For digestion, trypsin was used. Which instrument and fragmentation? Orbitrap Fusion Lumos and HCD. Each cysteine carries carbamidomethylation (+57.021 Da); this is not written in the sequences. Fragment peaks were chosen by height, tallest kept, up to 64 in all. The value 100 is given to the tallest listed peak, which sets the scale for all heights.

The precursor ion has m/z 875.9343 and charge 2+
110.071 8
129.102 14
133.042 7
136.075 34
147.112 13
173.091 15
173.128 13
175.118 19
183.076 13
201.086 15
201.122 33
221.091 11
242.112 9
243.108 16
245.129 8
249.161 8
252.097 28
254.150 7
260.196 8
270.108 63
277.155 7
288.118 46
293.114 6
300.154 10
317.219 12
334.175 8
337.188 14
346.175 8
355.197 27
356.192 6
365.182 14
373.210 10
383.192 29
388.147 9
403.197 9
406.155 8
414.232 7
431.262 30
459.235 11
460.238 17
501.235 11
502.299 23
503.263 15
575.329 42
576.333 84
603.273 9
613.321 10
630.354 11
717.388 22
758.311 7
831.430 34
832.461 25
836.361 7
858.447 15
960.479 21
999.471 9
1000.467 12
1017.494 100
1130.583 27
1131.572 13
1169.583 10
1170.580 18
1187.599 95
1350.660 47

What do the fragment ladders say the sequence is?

At charge 2+, a precursor m/z of 875.9343 gives a neutral mass of 1749.854 Da.

The y ladder begins at 19.018 (water plus a proton) and is read from the C-terminus:
y1 147.112: +128.094 = K
y2 260.196: +113.084 = L/I
y3 317.219: +57.023 = G
y4 431.262: +114.043 = N
y5 502.299: +71.037 = A
y6 630.354: +128.055 = Q
y7 717.388: +87.034 = S
y8 831.430: +114.042 = N
y9 960.479: +129.049 = E
y10 1017.494: +57.015 = G
y11 1130.583: +113.089 = L/I
y12 1187.599: +57.016 = G
y13 1350.660: +163.061 = Y
Spacing between the final y ion and MH+: 400.20 = residues not identified by this step

Take a proton (1.007) as the start and read the b series from the N-terminus:
b2 201.086: +200.079 = a gap that fits A + E (order open)
b3 288.118: +87.032 = S

Given the precursor mass, the b ion at 288.118 and the y ion at 1350.660 break bonds that are 113.09 apart: L/I

These steps get as far as <200.079>SLYGLGENSQANGLK, leaving the gaps open. L is written for L/I.

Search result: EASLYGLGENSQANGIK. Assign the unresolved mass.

- EA: calculated 200.080, observed 200.079
The whole peptide comes to 1749.853 Da, against 1749.854 measured.

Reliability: confident, 99%
Matched peaks: 147.112 = y1; 260.196 = y2; 317.219 = y3; 431.262 = y4; 502.299 = y5; 630.354 = y6; 717.388 = y7; 831.430 = y8; 960.479 = y9; 1017.494 = y10; 1130.583 = y11; 1187.599 = y12; 1350.660 = y13; 201.086 = b2; 288.118 = b3; 129.102 = y1-H2O; 414.232 = y4-NH3; 1000.467 = y10-NH3; 1169.583 = y12-H2O; 1170.580 = y12-NH3; 183.076 = b2-H2O; 270.108 = b3-H2O; 383.192 = b4-H2O; 603.273 = b6-H2O; 173.091 = a2; 173.128 = int SL-CO; 201.122 = int SL; 221.091 = int YG; 243.108 = int ANG; 249.161 = int LY-CO; 277.155 = int LY; 300.154 = int LGE; 334.175 = int LYG; 356.192 = int ANGI; 388.147 = int GENS; 136.075 = Imm-Y